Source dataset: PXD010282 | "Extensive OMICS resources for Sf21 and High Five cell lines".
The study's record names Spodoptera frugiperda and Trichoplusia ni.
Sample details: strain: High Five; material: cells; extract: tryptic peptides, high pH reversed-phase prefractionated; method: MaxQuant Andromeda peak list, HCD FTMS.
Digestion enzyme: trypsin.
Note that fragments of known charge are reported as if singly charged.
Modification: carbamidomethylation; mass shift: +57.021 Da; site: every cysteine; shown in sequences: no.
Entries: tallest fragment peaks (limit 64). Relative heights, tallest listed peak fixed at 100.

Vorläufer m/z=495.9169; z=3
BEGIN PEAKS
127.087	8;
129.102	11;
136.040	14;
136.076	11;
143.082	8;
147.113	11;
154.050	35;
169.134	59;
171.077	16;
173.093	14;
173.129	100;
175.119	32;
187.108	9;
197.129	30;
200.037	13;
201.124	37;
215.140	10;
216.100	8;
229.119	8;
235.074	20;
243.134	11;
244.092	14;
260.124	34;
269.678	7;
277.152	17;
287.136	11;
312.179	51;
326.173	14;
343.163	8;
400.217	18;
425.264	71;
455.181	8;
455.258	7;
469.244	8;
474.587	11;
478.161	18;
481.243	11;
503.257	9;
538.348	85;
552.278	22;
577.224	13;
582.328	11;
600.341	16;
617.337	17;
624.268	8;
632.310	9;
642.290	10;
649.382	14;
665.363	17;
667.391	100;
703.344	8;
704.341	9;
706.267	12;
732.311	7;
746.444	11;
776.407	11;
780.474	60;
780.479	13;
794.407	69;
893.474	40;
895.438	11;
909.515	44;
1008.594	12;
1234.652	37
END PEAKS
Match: SM[Oxidation]QDVELELLHR
Probability correct: 0.99
Modifications: oxidation on M2; Calculated mass: 1484.7293 Da; Backbone bonds with an ion: 9 of 11; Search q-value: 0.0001; Neutral mass: 1484.729 Da; Order taken from the database: S1-M2, Q3-D4
Annotated peaks: y1 175.119; y2 312.179; y3 425.264; y4 538.348; y4 2+ 269.678; y5 667.391; y6 780.474; y7 909.515; y7 2+ 455.258; y8 1008.594; b2 235.074; b4 478.161; b5 577.224; b6 706.267; y5-H2O 649.382; y10-NH3 1234.652; y10-H2O 2+ 617.337; b2-CH4SO 171.077; p-CH4SO 3+ 474.587; VE-CO internal 201.124; EL-CO internal 215.140; QD-CO internal 216.100; VE internal 229.119; EL internal 243.134; QD internal 244.092; QDV internal 343.163